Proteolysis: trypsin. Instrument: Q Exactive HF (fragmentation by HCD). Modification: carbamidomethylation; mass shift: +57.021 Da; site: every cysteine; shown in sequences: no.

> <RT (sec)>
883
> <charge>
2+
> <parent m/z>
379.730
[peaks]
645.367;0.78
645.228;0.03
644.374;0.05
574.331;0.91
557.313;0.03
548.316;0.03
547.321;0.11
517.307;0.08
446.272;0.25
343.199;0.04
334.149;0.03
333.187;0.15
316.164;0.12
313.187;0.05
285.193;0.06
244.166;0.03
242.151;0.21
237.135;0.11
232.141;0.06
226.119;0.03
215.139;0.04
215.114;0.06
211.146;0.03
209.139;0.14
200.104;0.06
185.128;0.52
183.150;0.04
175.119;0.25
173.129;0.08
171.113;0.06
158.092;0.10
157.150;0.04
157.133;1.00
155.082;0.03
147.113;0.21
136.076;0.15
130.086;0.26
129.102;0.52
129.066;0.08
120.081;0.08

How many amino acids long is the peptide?
A total of 8 residues.

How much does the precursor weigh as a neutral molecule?
It comes to 757.445 Da, via (m/z − 1.00728) × 2.

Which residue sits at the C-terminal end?
R (arginine).

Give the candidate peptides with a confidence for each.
{"IAGAITGR": 0.99}

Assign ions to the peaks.
129.066 internal AG, 157.133 a2, 158.092 y1-NH3, 175.119 y1, 185.128 b2, 200.104 internal AGA, 215.114 y2-NH3, 215.139 internal IT, 232.141 y2, 242.151 b3, 285.193 a4, 313.187 b4, 316.164 y3-NH3, 333.187 y3, 343.199 internal GAIT, 446.272 y4, 517.307 y5, 574.331 y6, 645.367 y7

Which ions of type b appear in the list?
b2, b3 and b4.

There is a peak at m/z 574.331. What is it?
It is y6 at m/z 574.331: the last 6 residues (GAITGR), charge 1+.